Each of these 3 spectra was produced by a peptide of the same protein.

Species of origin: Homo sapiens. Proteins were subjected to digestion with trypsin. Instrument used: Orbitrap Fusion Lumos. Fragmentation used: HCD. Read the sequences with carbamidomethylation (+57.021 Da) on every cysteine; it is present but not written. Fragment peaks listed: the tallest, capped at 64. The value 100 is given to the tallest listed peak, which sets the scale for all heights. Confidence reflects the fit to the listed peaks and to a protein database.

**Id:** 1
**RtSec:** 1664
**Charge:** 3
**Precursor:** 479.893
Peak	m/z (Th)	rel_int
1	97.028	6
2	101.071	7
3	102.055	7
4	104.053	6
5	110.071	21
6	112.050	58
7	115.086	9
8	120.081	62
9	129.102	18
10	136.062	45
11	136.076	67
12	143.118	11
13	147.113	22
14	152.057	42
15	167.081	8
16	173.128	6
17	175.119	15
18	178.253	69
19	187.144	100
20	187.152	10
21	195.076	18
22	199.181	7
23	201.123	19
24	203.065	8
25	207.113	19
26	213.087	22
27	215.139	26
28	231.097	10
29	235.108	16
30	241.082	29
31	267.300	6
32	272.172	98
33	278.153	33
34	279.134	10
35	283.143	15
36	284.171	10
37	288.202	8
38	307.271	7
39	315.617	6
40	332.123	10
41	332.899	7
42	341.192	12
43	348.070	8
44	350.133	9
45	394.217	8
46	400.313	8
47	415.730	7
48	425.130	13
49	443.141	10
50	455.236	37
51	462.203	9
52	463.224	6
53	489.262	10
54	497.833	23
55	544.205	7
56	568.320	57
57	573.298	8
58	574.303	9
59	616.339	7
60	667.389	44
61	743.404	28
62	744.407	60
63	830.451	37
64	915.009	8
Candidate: EEDSFYVINGHK (0.99)
Matched peaks: imm Y (136.076) | imm F (120.081) | y5 (568.320) | y6 (667.389) | y7 (830.451) | y4 (455.236) | b2-H2O (241.082) | y1 (147.113) | imm H (110.071) | y1-H2O (129.102) | y3 (341.192) | b4-H2O (443.141) | a2 (231.097) | y2 (284.171) | y8++ (489.262) | DSF-H2O internal (332.123) | DSF internal (350.133) | y7++ (415.730) | a1 (102.055)

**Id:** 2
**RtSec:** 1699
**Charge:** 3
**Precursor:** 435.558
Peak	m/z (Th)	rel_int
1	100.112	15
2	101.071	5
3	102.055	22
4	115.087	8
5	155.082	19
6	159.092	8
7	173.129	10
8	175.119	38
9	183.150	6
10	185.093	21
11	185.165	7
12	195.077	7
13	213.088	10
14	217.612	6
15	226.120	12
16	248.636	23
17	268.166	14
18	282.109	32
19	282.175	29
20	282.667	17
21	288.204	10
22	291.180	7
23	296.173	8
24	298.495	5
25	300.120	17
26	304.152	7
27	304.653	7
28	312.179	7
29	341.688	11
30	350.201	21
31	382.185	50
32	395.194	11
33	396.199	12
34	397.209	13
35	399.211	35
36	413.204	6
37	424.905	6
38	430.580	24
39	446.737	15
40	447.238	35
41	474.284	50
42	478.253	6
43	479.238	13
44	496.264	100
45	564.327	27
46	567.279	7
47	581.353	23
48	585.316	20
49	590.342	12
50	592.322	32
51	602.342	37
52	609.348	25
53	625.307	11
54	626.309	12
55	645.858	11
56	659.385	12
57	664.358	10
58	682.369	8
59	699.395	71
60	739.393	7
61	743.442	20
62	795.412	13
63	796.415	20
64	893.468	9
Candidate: DPSLPGLEPSHR (0.99)
Matched peaks: y4 (496.264) | y3-NH3 (382.185) | y1 (175.119) | y3 (399.211) | b3-H2O (282.109) | y4++ (248.636) | imm E (102.055) | a2 (185.093) | b3 (300.120) | y8++ (446.737) | LPG internal (268.166) | PGLE internal (397.209) | y7 (795.412) | y4-NH3 (479.238) | y5 (625.307) | b4-H2O (395.194) | b2 (213.088) | b2-H2O (195.077) | y5-H2O++ (304.152) | b6 (567.279) | y2 (312.179) | b4 (413.204) | y4-H2O (478.253)

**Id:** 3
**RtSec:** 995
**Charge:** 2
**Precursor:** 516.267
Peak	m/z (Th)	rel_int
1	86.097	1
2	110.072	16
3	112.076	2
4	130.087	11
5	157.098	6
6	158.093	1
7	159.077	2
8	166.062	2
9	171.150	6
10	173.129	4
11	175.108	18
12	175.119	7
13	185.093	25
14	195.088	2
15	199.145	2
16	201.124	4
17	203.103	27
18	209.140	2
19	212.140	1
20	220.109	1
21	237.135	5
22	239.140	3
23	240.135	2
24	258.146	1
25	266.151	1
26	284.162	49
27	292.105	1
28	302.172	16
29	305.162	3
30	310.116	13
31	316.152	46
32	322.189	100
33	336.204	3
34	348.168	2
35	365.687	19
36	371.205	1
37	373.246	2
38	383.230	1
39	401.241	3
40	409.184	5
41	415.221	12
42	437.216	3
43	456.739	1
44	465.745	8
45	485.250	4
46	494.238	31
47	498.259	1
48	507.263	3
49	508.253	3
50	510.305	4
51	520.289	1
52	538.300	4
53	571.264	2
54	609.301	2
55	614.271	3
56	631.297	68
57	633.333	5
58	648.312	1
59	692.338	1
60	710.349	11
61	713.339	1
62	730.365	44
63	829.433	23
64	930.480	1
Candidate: TTVVHGDFR (0.99)
Matched peaks: y2 (322.189) | y5 (631.297) | b3-H2O (284.162) | y5++ (316.152) | y6 (730.365) | y4 (494.238) | b2 (203.103) | b2-H2O (185.093) | y7 (829.433) | y6++ (365.687) | a2 (175.108) | imm H (110.072) | b3 (302.172) | HGD internal (310.116) | y7++ (415.221) | b7 (710.349) | y8++ (465.745) | y1 (175.119) | VV-CO internal (171.150) | VHGD internal (409.184) | VH internal (237.135) | a5 (510.305) | b5 (538.300) | TV internal (201.124) | TV-CO internal (173.129) | b4 (401.241) | y2-NH3 (305.162) | precursor-H2O++ (507.263) | y5-NH3 (614.271) | VVH internal (336.204) | y3 (437.216) | a4 (373.246) | VH-CO internal (209.140) | VV internal (199.145) | HG internal (195.088) | b7-H2O (692.338) | b5-H2O (520.289) | y8 (930.480) | y1-NH3 (158.093) | y6-NH3 (713.339) | y8-H2O++ (456.739) | b4-H2O (383.230)

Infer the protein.
Acyl-CoA dehydrogenase family member 10 (ACAD10, Q6JQN1).

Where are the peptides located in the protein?
DPSLPGLEPSHR (373-384), TTVVHGDFR (457-465), EEDSFYVINGHK (813-824).

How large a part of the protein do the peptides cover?
They cover 33 of 1059 residues (3%).